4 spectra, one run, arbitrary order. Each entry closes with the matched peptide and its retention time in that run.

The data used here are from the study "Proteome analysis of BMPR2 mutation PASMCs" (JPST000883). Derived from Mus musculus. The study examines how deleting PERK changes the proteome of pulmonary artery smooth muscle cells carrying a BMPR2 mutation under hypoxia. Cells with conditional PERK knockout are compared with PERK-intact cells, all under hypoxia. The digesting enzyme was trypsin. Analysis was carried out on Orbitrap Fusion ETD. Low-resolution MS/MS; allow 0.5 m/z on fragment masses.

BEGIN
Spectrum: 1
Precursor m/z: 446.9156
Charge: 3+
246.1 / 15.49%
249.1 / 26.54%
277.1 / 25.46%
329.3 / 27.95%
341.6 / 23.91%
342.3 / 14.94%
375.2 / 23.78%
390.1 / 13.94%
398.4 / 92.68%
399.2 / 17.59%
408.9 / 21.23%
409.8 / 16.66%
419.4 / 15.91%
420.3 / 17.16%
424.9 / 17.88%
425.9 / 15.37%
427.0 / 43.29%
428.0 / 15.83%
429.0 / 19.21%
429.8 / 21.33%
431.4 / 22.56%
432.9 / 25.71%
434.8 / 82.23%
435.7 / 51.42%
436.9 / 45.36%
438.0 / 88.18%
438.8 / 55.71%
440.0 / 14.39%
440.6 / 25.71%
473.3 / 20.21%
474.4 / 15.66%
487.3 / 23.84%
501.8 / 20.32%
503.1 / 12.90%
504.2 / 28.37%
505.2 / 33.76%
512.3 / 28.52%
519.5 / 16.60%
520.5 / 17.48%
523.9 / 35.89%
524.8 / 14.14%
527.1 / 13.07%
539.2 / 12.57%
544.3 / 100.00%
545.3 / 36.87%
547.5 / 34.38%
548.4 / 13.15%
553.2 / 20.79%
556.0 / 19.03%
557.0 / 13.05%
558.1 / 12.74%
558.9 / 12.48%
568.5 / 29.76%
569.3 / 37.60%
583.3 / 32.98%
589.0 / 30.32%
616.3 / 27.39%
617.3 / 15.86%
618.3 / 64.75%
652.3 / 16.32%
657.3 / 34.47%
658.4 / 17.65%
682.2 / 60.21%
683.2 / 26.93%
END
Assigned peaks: [(544.3, "y5"), (398.4, "b8(2+)"), (682.2, "b7"), (427.0, "b9(2+)"), (545.3, "y5+i"), (657.3, "y6"), (547.5, "b11(2+)"), (583.3, "b6 or b12(2+)"), (512.3, "b5"), (329.3, "y6(2+)"), (683.2, "b7+i"), (487.3, "y4"), (658.4, "y6+i"), (246.1, "y2")]
Ranking:
* HSVGMAVLGQIAR	very strong, 99%
tR = 46.3 min

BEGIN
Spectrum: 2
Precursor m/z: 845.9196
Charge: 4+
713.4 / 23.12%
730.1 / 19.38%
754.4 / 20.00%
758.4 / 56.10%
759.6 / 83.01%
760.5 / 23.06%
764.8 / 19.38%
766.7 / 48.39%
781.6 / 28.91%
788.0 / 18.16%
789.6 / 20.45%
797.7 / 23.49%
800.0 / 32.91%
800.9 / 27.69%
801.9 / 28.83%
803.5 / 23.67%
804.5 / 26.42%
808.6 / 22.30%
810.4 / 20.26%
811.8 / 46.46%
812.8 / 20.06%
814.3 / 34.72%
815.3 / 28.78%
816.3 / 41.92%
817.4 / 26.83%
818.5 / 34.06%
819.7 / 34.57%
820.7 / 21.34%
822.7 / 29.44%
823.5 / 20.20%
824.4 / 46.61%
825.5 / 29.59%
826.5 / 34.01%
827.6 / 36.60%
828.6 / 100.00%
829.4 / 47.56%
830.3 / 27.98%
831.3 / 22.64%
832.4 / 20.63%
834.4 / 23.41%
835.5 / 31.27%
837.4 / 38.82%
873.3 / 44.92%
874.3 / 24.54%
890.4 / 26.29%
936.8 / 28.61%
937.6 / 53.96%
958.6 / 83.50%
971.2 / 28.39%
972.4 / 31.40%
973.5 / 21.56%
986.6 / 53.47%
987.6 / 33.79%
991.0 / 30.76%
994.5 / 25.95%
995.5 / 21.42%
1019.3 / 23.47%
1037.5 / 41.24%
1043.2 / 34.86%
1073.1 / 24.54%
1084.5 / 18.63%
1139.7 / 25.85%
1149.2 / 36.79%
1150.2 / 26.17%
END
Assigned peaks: [(758.4, "y6"), (986.6, "y17(2+)"), (873.3, "y7"), (1149.2, "y20(2+)"), (1043.2, "y18(2+)"), (972.4, "y8"), (991.0, "b17(2+)"), (936.8, "y16(2+)"), (874.3, "y7+i"), (713.4, "b6"), (973.5, "y8+i"), (1084.5, "b9")]
Ranking:
* DINKLEEQNPDIVSEKQPTTEVDPTHFEK	very strong, 99%
tR = 42.3 min

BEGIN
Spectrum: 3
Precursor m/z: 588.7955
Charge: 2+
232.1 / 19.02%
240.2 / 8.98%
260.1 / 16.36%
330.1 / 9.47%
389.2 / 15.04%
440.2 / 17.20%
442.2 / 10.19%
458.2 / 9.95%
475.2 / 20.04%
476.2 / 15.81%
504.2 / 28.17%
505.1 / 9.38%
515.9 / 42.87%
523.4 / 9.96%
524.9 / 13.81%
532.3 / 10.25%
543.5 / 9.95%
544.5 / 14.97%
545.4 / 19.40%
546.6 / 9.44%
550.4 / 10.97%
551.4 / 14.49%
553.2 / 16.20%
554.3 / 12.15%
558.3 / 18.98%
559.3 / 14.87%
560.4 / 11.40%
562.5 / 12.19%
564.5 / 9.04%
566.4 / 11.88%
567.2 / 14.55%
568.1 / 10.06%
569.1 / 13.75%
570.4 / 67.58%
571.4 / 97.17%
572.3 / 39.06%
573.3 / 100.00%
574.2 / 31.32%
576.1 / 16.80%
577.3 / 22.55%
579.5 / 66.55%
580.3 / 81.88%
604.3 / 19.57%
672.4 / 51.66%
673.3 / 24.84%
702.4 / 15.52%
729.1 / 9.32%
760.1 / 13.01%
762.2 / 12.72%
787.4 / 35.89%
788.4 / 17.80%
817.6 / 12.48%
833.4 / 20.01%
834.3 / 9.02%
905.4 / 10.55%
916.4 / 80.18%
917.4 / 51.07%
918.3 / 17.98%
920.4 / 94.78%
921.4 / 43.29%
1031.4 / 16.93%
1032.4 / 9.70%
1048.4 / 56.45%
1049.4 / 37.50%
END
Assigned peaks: [(573.3, "y5"), (920.4, "y8"), (579.5, "parent-18(2+)"), (1048.4, "y9"), (921.4, "y8+i"), (1049.4, "y9+i"), (574.2, "y5+i"), (475.2, "b4"), (833.4, "y7"), (604.3, "b5"), (1031.4, "y9-17"), (476.2, "y4"), (702.4, "y6"), (524.9, "y9(2+)"), (905.4, "b8"), (458.2, "b4-17"), (1032.4, "y9-17+i"), (834.3, "y7+i"), (240.2, "b2-17")]
Ranking:
* KQSMEPGFPR	very strong, 99%
tR = 22.9 min

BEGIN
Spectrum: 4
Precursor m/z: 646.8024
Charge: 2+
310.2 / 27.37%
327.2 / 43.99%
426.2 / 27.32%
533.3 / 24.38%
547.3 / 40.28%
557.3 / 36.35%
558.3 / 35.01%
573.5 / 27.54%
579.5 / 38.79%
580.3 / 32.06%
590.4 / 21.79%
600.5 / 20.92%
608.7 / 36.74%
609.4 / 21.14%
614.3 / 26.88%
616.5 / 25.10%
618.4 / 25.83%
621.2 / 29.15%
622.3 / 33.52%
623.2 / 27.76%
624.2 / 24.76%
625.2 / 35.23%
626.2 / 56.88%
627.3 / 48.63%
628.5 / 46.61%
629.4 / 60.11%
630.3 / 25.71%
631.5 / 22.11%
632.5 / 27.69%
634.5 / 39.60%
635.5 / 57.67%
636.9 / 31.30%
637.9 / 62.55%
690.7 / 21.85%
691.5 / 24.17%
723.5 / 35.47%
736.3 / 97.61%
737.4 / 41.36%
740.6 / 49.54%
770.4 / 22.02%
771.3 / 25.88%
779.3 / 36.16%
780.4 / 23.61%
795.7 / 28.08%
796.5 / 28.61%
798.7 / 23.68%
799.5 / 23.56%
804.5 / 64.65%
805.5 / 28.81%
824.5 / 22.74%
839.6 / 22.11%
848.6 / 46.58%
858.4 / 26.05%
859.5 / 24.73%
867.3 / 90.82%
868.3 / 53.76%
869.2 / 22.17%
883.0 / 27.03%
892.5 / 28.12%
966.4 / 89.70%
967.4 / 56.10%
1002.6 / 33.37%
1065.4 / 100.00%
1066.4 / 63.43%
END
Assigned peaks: [(1065.4, "y9"), (736.3, "y6"), (867.3, "y7"), (966.4, "y8"), (1066.4, "y9+i"), (637.9, "parent-18(2+)"), (967.4, "y8+i"), (868.3, "y7+i"), (327.2, "b3"), (737.4, "y6+i"), (557.3, "b5"), (310.2, "b3-17"), (426.2, "b4"), (614.3, "b6"), (533.3, "y9(2+)")]
Ranking:
* NIVVMGEMEDR	very strong, 99%
tR = 42.7 min